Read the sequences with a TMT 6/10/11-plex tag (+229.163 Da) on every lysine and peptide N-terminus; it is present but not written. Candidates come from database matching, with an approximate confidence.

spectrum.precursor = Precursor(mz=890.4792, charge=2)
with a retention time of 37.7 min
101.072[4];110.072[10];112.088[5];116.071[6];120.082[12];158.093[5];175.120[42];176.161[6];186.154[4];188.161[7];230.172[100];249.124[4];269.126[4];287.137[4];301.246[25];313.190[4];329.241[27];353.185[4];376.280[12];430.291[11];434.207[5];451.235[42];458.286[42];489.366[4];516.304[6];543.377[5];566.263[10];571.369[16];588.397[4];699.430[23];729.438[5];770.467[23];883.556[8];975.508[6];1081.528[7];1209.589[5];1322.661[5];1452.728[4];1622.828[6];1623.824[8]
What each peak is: y(1) = 175.120; y(3) = 451.235; y(4) = 566.263; y(9) = 1081.528; y(10) = 1209.589; y(11) = 1322.661; b(1) = 329.241; b(2) = 458.286; b(3) = 571.369; b(4) = 699.430; b(5) = 770.467; b(6) = 883.556; y(1)-NH3 = 158.093; y(2)-NH3 = 287.137; y(3)-NH3 = 434.207; a(1) = 301.246; a(2) = 430.291; a(3) = 543.377; internal LQA = 313.190; imm Q = 101.072; imm R-NH3 = 112.088; imm F = 120.082; tag ion = 230.172
Best candidate: VELQALTTEDFER, 99%
Modified residues: only the fixed ones | Formula: C75[13C]4H127N18[15N]O27 | Theoretical neutral mass: 1778.9253 Da | Mass error: +10.4 ppm | Explained intensity: 81% | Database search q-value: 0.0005 | Precursor neutral mass: 1778.944 Da | Order taken from the database: T7-E9, F11-E12

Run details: TMT-labelled peptides; LC-MS/MS with Top10 HCD, isolation window 2, stepped collision energy 45, 60 min gradient. Protein digestion was performed with trypsin. MS/MS fragmentation: HCD.